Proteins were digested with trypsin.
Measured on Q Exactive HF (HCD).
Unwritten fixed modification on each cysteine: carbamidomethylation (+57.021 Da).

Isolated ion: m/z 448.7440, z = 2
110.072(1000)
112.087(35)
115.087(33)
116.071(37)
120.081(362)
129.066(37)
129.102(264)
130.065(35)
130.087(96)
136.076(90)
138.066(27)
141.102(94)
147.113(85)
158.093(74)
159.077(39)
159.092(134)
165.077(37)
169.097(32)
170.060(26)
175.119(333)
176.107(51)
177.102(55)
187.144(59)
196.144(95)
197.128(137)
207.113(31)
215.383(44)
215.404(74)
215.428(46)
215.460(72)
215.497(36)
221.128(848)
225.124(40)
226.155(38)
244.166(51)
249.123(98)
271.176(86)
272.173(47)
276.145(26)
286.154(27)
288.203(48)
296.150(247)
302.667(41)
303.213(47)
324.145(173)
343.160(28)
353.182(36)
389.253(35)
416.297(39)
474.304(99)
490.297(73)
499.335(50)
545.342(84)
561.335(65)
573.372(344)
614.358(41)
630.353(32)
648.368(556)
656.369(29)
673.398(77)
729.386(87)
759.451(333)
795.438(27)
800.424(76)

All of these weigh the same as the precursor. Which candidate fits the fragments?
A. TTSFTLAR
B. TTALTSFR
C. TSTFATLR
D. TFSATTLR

D, peptide TFSATTLR.

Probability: 90%
What each peak is:
m/z 221.128: a2
m/z 648.368: y6
m/z 120.081: F immonium
m/z 175.119: y1
m/z 249.123: b2
m/z 271.176: y2-NH3
m/z 158.093: y1-NH3
m/z 490.297: y4
m/z 561.335: y5
m/z 288.203: y2
m/z 389.253: y3
m/z 112.087: R-NH3 immonium
m/z 630.353: y6-H2O
m/z 795.438: y7